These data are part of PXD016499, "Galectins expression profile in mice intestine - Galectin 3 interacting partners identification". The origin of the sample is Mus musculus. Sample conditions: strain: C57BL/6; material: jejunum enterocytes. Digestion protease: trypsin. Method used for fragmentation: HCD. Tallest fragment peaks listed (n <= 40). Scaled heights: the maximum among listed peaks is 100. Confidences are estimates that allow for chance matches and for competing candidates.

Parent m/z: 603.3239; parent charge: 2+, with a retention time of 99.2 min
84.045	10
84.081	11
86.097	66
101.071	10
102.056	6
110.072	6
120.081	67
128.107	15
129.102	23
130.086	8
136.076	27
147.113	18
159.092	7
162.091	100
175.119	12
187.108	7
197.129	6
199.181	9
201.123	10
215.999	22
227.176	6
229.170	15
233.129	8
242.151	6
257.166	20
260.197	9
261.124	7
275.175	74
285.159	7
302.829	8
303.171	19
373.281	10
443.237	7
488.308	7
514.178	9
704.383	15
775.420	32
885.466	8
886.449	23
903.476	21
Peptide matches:
1. (ac)-FLQASEDLLK	more likely than not, 70%
Precursor neutral mass: 1204.633 Da
Peak labels: 84.045 [imm E-H2O]; 84.081 [imm K-NH3]; 86.097 [imm L/I]; 101.071 [imm Q]; 102.056 [imm E]; 120.081 [imm F]; 129.102 [y1-H2O]; 130.086 [y1-NH3]; 147.113 [y1]; 162.091 [a1]; 199.181 [int LL-CO]; 227.176 [int LL]; 242.151 [int LQ]; 260.197 [y2]; 275.175 [a2]; 285.159 [b2-H2O]; 303.171 [b2]; 373.281 [y3]; 443.237 [y8-H2O 2+]; 488.308 [y4]; 704.383 [y6]; 775.420 [y7]; 885.466 [y8-H2O]; 886.449 [y8-NH3]; 903.476 [y8]